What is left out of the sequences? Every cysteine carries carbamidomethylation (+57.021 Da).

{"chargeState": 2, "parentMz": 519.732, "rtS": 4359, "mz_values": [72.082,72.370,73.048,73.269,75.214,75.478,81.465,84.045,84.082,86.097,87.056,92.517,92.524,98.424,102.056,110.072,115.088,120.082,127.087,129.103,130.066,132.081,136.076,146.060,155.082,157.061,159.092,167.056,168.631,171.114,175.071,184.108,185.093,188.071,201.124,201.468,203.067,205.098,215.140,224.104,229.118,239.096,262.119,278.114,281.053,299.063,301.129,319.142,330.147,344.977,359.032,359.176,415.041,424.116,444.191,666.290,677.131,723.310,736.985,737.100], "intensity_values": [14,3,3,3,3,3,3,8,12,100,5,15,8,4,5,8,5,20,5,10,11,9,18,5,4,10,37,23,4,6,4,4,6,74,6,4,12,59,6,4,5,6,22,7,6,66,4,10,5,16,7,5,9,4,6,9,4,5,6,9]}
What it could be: {"SDLGPSYGGW": "confident"}
Elemental formula: C47H63N11O16; Calculated mass: 1037.4454 Da; Matched intensity: 38%; Precursor neutral mass: 1037.449 Da
Labelled peaks: 205.098 -> y1, 262.119 -> y2, 319.142 -> y3, 666.290 -> y6, 723.310 -> y7, 203.067 -> b2, 301.129 -> y3-H2O, 175.071 -> a2, 278.114 -> int YGG, 86.097 -> L/I immonium, 136.076 -> Y immonium, 159.092 -> W immonium

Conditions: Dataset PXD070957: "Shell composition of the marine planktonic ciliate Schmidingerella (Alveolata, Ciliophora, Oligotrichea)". The study identifies the proteins that make up the shell of the tintinnid ciliate Schmidingerella. Shells from a monoclonal culture were digested with different proteases, and the peptides were sequenced de novo by tandem MS and matched to a single-cell transcriptome-derived reference proteome. Digest samples differ only in the protease used, with no biological replication. Sample details: organism: Schmidingerella; strain: SPMC 176; material: shells; medium: artificial seawater with f/2 medium, fed Heterocapsa triquetra and Isochrysis galbana; extract: proteinase K then trypsin digest. Proteolytic enzyme: trypsin. Measured on Q Exactive (HCD).